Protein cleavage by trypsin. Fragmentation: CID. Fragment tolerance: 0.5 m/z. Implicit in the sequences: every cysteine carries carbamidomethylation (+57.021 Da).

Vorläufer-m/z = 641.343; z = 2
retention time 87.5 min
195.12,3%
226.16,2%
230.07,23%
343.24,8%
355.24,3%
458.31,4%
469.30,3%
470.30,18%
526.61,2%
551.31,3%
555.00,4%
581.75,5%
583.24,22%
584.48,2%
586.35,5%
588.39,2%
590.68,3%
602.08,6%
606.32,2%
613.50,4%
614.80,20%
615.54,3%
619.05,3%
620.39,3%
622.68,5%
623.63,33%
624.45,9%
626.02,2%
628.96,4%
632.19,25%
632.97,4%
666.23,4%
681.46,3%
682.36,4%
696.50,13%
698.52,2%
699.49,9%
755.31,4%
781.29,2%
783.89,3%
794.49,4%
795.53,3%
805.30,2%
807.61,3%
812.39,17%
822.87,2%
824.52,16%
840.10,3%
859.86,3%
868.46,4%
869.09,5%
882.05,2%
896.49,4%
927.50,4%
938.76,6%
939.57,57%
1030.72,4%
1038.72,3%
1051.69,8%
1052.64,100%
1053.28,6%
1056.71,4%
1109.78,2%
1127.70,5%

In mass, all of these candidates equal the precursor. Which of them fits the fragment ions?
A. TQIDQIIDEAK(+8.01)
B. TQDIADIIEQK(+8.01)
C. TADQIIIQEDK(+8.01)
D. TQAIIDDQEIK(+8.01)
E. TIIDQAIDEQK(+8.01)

TQIDQIIDEAK(+8.01), candidate A. Matched b and y ions stand at 19 for A, 8 for B, 5 for C, 7 for D and 3 for E.

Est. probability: 0.99
Peak labels: 1052.64 = y9; 939.57 = y8; 632.19 = p-H2O++; 230.07 = b2; 583.24 = y5; 470.30 = y4; 812.39 = b7; 824.52 = y7; 696.50 = y6; 699.49 = b6; 343.24 = b3; 586.35 = b5; 1127.70 = b10; 1056.71 = b9; 682.36 = b6-NH3; 927.50 = b8; 458.31 = b4; 794.49 = b7-H2O; 355.24 = y3; 681.46 = b6-H2O; 226.16 = y2